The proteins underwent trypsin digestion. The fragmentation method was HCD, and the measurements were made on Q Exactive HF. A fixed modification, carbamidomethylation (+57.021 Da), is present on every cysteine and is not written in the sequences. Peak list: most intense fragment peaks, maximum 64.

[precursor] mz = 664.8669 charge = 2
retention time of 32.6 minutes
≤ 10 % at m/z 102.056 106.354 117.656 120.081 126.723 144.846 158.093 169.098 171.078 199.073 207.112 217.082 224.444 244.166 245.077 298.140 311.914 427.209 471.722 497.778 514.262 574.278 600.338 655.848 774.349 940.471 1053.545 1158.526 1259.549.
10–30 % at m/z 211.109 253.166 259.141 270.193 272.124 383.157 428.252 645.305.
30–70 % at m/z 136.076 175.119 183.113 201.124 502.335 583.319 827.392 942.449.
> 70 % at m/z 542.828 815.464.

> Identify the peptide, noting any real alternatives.
EDIRPTDILTR
Confidence: 99%
Not ruled out: none close

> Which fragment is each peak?
175.119: y1
502.335: y4
815.464: y7
542.828: y9^2
600.338: y10^2
245.077: b2
514.262: b4
827.392: b7
940.471: b8
1053.545: b9
158.093: y1-17
259.141: y2-17
102.056: a1
217.082: a2
655.848: p-18^2
270.193: internal IR
Probably mixed in: EVGDVYATSEPAEAFHDR [z=3] - y4 574.278, y6 774.349, y8 942.449, y10 1158.526